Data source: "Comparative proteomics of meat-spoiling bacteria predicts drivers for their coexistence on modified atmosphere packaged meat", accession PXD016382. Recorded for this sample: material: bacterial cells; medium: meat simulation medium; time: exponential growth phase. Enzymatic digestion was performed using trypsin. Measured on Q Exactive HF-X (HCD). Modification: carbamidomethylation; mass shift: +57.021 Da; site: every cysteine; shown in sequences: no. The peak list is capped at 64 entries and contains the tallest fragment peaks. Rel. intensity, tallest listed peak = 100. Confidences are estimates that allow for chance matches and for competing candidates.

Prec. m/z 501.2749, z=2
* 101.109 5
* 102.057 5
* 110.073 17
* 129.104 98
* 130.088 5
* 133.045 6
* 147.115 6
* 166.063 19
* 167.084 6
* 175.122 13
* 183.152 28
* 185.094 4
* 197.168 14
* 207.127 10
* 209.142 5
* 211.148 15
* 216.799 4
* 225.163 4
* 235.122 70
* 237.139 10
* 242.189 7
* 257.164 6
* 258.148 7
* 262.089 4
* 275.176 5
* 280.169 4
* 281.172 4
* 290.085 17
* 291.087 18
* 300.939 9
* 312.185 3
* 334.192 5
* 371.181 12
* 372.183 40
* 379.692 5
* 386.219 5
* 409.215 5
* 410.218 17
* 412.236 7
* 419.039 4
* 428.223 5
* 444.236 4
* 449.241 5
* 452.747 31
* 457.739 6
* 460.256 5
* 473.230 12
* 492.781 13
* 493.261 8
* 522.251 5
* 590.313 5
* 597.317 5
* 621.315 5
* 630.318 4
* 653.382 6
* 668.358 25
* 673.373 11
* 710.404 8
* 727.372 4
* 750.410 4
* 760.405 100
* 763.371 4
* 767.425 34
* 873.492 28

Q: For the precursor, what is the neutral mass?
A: 1000.535 Da, from (m/z − 1.00728) × 2.

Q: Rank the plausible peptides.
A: PHVANAHQK - confident, 99%

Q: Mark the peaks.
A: [(147.115, "y1 +K"), (275.176, "y2 +Q"), (412.236, "y3 +H"), (597.317, "y5 +NA"), (668.358, "y6 +A"), (767.425, "y7 +V"), (452.747, "y8^2+ +H"), (235.122, "b2 +PH"), (334.192, "b3 +V"), (590.313, "b6 +ANA"), (727.372, "b7 +H"), (428.223, "b8^2+ +Q"), (129.104, "y1-H2O"), (130.088, "y1-NH3"), (257.164, "y2-H2O"), (258.148, "y2-NH3"), (444.236, "y8-NH3^2+"), (207.127, "a2"), (101.109, "immonium K"), (110.073, "immonium H")]

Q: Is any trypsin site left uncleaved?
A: None were missed.

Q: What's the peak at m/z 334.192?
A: m/z: 334.192 | Ion: b3 | Description: the first 3 residues (PHV), charge 1+

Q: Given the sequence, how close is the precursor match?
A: +14.9 ppm, based on a calculated m/z of 501.2674.